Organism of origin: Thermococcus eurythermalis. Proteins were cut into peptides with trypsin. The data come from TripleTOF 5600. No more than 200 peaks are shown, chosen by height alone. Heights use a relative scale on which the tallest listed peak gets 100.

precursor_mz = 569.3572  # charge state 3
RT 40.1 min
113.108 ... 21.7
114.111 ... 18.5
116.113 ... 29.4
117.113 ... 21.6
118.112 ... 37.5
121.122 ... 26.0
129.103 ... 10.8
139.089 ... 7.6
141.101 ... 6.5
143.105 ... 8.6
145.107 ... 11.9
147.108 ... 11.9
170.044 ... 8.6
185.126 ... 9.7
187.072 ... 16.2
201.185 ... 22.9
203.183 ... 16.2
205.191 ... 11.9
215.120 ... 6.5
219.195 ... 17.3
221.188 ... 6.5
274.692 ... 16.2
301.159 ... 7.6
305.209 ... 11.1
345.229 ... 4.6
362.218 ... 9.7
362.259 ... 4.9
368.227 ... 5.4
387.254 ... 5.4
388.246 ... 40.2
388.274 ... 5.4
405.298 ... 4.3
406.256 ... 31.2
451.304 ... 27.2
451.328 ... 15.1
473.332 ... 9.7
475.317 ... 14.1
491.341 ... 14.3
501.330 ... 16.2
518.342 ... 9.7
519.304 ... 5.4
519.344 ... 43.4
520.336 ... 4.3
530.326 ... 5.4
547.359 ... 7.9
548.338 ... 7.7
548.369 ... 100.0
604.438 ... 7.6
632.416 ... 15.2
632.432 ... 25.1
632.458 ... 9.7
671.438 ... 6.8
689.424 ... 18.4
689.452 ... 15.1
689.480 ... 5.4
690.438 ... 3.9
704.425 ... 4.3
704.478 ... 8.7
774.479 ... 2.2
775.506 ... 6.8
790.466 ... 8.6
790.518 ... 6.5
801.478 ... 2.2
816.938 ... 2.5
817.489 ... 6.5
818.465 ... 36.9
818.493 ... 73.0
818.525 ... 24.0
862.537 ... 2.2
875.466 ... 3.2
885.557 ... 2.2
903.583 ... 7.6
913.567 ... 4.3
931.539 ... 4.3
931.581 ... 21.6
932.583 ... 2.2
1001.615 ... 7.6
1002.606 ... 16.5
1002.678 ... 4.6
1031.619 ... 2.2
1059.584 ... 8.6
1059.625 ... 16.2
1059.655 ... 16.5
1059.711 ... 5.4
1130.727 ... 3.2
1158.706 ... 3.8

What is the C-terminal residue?
Lysine, i.e. K.

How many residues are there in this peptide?
It has 11 residues.

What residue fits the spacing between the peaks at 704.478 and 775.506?
With a residue mass of 71.037, alanine (A) matches the gap of 71.028.

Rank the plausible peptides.
(+304.21)-TLIGELAGVPK(+304.21), probability 99%

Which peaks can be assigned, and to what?
m/z 451.328: y1
m/z 548.369: y2
m/z 274.692: y2²⁺
m/z 704.478: y4
m/z 775.506: y5
m/z 388.246: y5²⁺
m/z 406.256: b1
m/z 519.344: b2
m/z 632.432: b3
m/z 689.452: b4
m/z 818.493: b5
m/z 931.581: b6
m/z 1002.606: b7
m/z 1059.625: b8
m/z 1158.706: b9
m/z 501.330: b2-H2O
m/z 671.438: b4-H2O
m/z 913.567: b6-H2O
m/z 491.341: a2
m/z 604.438: a3
m/z 903.583: a6
m/z 185.126: internal LA
m/z 187.072: internal GE
m/z 305.209: intact tag
m/z 113.108: tag reporter
m/z 114.111: tag reporter
m/z 116.113: tag reporter
m/z 117.113: tag reporter
m/z 118.112: tag reporter
m/z 121.122: tag reporter
m/z 932.583: b6 13C

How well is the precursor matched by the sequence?
Referenced to the computed m/z of 569.3606, the error is -5.9 ppm.

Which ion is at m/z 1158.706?
The peak at m/z 1158.706 belongs to b9, i.e. the first 9 residues (TLIGELAGV), charge 1+.